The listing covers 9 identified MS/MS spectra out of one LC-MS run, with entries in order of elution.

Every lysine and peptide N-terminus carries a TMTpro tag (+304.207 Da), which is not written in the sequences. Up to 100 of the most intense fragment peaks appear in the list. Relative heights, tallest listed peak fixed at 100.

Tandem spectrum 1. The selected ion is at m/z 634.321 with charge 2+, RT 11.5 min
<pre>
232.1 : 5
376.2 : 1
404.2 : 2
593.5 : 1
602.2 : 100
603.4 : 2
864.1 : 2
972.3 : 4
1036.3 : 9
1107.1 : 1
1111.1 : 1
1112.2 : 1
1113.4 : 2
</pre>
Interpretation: VM[+15.9949]NQAGDGR
Est. probability: 0.90
Peak labels:
ion	m/z
y2	232.1
y6	603.4
b7	1036.3
a1	376.2

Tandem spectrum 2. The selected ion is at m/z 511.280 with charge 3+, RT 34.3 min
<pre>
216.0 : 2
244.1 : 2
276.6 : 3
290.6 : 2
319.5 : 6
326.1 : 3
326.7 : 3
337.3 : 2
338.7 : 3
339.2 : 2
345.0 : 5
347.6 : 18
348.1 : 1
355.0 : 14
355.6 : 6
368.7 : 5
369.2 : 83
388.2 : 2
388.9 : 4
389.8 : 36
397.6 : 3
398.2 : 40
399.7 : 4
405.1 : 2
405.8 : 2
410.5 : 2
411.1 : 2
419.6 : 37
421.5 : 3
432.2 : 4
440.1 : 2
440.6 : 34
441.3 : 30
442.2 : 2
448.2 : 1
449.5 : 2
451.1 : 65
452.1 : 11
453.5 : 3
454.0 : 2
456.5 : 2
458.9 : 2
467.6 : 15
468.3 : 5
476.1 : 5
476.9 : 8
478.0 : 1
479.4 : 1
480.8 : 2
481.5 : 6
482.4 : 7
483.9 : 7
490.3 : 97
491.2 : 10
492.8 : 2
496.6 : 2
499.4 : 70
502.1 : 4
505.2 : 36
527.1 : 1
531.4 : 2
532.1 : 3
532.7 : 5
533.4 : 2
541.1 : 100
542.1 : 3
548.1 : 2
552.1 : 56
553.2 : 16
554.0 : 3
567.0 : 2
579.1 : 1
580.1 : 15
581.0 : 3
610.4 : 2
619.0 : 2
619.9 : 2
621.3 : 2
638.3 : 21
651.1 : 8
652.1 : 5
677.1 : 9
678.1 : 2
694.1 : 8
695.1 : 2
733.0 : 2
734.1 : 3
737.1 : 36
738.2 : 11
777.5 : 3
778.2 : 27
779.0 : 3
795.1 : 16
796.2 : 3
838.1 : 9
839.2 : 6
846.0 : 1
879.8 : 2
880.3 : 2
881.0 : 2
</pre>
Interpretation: DM[+15.9949]AVTNEK
Est. probability: 0.99
Peak labels:
ion	m/z
y1	451.1
y2	580.1
y3	694.1
y3^2	347.6
y4	795.1
y4^2	398.2
b2	567.0
b3	638.3
b4	737.1
b4^2	369.2
b5	838.1
b5^2	419.6
b6^2	476.9
b7^2	541.1
y3-NH3	677.1
y4-NH3	778.2
b6-H2O^2	467.6
p-H2O^3	505.2
y1 13C	452.1
y2 13C	581.0
y3-NH3 13C	678.1
y3 13C	695.1
b4 13C	738.2
y4-NH3 13C	779.0
y4 13C	796.2
b5 13C	839.2

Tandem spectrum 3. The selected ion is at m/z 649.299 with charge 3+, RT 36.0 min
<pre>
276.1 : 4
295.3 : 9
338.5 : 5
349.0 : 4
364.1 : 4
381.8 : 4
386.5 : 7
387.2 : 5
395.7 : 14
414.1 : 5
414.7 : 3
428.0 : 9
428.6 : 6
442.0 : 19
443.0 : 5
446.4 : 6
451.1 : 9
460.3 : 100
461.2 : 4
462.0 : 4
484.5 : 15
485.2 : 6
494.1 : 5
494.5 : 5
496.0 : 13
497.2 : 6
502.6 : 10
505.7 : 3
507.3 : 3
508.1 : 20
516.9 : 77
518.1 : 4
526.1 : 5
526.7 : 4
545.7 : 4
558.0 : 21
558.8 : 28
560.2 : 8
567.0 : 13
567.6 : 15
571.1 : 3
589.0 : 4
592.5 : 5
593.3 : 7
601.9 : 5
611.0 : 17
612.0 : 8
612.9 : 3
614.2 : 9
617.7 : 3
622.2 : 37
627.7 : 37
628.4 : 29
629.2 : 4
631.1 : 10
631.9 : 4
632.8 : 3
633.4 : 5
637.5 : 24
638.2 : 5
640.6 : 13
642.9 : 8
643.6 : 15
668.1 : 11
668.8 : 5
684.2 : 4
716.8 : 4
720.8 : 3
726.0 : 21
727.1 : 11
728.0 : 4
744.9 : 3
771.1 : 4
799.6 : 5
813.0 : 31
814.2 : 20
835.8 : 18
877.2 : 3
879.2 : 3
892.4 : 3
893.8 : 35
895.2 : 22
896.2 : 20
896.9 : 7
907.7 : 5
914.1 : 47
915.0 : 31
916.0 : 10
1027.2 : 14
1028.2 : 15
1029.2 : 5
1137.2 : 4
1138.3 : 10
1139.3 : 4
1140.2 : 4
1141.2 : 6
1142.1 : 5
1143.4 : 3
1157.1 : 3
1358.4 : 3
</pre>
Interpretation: HM[+15.9949]SNELTSDDFSSR
Est. probability: 0.99
Peak labels:
ion	m/z
y3	349.0
y4	496.0
y5	611.0
y6	726.0
y7	813.0
y8	914.1
y9	1027.2
b1	442.0
b2	589.0
b4^2	395.7
b5^2	460.3
b6^2	516.9
b7^2	567.6
b9^2	668.1
y10-H2O	1138.3
b2-H2O	571.1
a1	414.1
b1 13C	443.0
y4 13C	497.2
y5 13C	612.0
y6 13C	727.1
y7 13C	814.2
y8 13C	915.0
y10-H2O 13C	1139.3

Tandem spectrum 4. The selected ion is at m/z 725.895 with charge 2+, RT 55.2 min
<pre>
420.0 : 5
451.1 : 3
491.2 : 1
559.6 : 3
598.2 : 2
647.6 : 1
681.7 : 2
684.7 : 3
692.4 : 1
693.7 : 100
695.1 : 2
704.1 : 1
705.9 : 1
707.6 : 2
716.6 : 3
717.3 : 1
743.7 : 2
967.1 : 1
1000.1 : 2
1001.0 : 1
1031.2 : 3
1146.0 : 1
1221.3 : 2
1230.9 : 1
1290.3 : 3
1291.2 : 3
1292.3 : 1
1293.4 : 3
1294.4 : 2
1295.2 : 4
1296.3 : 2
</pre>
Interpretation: DASQM[+15.9949]FK
Est. probability: 0.90
Peak labels:
ion	m/z
y1	451.1
y2	598.2
y6	1031.2
b1	420.0
p-H2O^2	716.6

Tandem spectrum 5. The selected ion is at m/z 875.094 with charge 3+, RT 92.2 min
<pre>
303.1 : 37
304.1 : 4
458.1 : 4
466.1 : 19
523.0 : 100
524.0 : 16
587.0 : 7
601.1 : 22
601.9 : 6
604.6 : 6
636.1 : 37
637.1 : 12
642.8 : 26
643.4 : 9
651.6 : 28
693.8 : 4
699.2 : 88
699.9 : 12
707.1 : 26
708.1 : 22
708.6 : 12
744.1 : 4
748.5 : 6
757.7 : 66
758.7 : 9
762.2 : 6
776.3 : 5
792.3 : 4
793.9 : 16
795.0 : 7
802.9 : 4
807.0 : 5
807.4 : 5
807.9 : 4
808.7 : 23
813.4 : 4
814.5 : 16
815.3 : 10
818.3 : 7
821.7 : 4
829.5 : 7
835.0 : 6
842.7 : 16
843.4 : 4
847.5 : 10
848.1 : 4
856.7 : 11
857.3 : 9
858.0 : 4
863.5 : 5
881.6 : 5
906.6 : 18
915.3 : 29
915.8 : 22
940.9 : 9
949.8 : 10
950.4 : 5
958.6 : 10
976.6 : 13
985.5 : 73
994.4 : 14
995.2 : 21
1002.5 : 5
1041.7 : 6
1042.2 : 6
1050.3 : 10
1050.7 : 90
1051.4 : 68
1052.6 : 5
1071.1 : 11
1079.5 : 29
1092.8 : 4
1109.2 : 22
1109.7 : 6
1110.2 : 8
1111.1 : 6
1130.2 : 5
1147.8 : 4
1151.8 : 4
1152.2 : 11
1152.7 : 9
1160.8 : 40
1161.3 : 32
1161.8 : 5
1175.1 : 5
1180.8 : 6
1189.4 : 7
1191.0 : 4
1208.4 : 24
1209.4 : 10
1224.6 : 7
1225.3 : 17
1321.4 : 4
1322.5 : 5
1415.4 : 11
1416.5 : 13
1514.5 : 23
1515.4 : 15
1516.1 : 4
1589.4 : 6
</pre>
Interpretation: YM[+15.9949]QDGSQATLVNNSSAIGYGAR
Est. probability: 0.99
Peak labels:
ion	m/z
y3	303.1
y4	466.1
y5	523.0
y6	636.1
y7	707.1
y10	995.2
y11	1109.2
y12	1208.4
y12^2	604.6
y13	1321.4
y19^2	940.9
b4	858.0
b7	1130.2
b10	1415.4
b11	1514.5
b11^2	757.7
b12^2	814.5
b14^2	915.8
b15^2	958.6
b16^2	994.4
b17^2	1050.7
b18^2	1079.5
b19^2	1160.8
b20^2	1189.4
b21^2	1225.3
b15-H2O^2	949.8
b16-H2O^2	985.5
y5 13C	524.0
y6 13C	637.1
y12 13C	1209.4
b11 13C	1515.4

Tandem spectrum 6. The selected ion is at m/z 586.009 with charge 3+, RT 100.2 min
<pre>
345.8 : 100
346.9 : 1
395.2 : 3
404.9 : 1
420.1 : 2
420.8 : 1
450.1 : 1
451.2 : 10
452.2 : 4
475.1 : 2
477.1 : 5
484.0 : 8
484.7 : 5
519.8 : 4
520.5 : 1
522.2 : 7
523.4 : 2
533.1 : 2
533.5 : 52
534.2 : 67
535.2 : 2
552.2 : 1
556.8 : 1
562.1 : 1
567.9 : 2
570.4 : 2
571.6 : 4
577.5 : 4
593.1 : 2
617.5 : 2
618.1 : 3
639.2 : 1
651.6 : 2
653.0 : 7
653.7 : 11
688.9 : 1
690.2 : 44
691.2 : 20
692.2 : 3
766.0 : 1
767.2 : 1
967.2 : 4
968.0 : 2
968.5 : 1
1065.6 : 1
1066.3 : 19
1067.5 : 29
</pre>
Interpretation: ELYEQVPAAK
Est. probability: 0.99
Peak labels:
ion	m/z
y1	451.2
y2	522.2
y4	690.2
y4^2	345.8
y5^2	395.2
b5	967.2
b5^2	484.0
b6	1066.3
b6^2	534.2
b9^2 or y9-NH3^2	653.7
y1 13C	452.2
y2 13C	523.4
y4 13C	691.2
b5 13C	968.0

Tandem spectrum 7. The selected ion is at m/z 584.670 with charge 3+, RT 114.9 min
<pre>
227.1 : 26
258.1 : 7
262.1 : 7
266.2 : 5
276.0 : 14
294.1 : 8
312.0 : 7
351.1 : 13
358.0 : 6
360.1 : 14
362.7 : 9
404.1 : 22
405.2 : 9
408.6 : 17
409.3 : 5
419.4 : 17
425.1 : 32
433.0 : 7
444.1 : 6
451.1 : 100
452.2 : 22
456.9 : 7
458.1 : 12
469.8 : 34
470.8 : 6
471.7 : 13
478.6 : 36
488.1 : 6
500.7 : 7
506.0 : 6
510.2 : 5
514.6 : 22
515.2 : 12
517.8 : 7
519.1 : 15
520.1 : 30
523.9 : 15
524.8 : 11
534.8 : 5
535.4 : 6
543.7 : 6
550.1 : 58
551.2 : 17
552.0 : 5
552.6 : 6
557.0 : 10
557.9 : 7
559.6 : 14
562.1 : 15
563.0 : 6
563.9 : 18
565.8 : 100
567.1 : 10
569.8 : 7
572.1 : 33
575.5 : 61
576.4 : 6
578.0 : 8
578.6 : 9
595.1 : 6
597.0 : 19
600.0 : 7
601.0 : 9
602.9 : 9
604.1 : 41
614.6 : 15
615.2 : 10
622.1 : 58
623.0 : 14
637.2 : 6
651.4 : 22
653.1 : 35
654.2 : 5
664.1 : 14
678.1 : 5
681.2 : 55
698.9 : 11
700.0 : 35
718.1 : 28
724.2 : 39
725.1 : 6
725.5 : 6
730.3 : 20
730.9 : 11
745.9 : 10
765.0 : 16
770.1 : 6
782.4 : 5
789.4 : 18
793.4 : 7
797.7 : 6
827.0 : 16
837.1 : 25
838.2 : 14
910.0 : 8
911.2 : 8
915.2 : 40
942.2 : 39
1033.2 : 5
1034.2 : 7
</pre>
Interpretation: ETSPPVIAEVIHR
Est. probability: 0.99
Peak labels:
ion	m/z
y2	312.0
y3	425.1
y5	653.1
y6	724.2
y6^2	362.7
y7	837.1
y7^2	419.4
y10^2	565.8
b3	622.1
b6	915.2
b6^2	458.1
b7^2	514.6
b8^2	550.1
b9^2	614.6
b10^2	664.1
b12^2	789.4
b3-H2O	604.1
p-H2O^3	578.6
b3 13C	623.0
y5 13C	654.2
y6 13C	725.1
y7 13C	838.2

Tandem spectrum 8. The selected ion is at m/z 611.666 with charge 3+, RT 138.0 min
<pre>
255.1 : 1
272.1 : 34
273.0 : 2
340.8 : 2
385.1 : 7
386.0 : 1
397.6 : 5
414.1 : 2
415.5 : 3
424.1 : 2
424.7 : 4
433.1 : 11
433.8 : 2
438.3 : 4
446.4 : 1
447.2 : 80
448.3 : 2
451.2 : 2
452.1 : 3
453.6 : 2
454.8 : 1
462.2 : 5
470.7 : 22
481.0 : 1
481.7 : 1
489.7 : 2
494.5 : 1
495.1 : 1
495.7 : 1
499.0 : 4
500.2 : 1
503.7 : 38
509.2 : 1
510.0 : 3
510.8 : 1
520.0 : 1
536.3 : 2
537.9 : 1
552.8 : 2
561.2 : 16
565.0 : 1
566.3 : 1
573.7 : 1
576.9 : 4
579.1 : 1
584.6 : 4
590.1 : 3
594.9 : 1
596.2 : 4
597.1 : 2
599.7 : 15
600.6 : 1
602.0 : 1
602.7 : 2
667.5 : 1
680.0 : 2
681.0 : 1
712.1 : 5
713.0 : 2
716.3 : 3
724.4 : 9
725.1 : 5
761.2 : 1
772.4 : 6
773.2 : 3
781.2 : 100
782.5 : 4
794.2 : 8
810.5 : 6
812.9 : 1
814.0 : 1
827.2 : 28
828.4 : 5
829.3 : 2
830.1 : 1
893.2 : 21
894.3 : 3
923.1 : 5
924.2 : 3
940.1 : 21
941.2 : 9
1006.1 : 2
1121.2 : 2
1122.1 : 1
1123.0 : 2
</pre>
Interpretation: M[+15.9949]LDNVIDVNNLPR
Est. probability: 0.99
Peak labels:
ion	m/z
y2	272.1
y3	385.1
y4	499.0
y6	712.1
y7	827.2
y8	940.1
y8^2	470.7
b1	452.1
b4	794.2
b5	893.2
b5^2	447.2
b6^2	503.7
b7^2	561.2
b10^2	724.4
b11^2	781.2
y5-NH3	596.2
y3 13C	386.0
y4 13C	500.2
y5-NH3 13C	597.1
y6 13C	713.0
y7 13C	828.4
b5 13C	894.3
y8 13C	941.2

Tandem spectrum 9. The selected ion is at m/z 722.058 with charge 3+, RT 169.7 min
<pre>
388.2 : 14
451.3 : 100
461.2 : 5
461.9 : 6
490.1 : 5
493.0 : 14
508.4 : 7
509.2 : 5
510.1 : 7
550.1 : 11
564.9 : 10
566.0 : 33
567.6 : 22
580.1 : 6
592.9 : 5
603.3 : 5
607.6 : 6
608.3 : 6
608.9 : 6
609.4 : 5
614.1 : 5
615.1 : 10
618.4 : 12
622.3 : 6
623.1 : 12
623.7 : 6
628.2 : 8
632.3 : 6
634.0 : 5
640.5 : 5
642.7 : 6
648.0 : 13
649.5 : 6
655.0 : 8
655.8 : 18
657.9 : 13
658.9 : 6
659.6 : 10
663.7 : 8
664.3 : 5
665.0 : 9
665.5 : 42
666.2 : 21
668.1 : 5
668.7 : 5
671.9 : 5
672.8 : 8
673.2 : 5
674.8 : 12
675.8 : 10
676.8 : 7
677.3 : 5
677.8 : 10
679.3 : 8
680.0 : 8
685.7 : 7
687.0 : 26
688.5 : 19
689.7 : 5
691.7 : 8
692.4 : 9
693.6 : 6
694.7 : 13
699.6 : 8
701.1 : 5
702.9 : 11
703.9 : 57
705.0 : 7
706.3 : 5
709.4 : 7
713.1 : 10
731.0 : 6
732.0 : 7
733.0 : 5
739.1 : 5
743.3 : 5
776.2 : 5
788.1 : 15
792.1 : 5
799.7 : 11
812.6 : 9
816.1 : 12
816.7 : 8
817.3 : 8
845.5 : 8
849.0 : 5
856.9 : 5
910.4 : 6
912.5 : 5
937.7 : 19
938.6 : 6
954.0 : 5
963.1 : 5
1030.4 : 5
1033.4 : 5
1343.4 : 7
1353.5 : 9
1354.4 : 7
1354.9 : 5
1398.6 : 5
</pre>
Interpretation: M[+15.9949]AVGLGADVTIIDLNADR
Est. probability: 0.90
Peak labels:
ion	m/z
y9	1030.4
y11^2	623.1
y13^2	687.0
b3	622.3
b4	679.3
b9^2	567.6
b10^2	618.4
b11^2	674.8
b14^2	845.5
y13-H2O^2	677.8
y16-H2O^2	812.6
b11-H2O^2	666.2

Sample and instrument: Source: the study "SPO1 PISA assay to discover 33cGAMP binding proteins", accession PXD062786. Material from Bacillus phage SPO1 was analysed. Sample conditions: material: phage-infected cell lysate; extract: soluble protein after heat treatment (PISA); multiplexed conditions: buffer control, 3′3′-cGAMP 200 µM, 3′3′-cGG 200 µM; heat gradient 48–58 °C. Proteolysis: trypsin. Spectra from Orbitrap Eclipse, fragmentation method CID. Fragment m/z values are accurate only to about 0.5.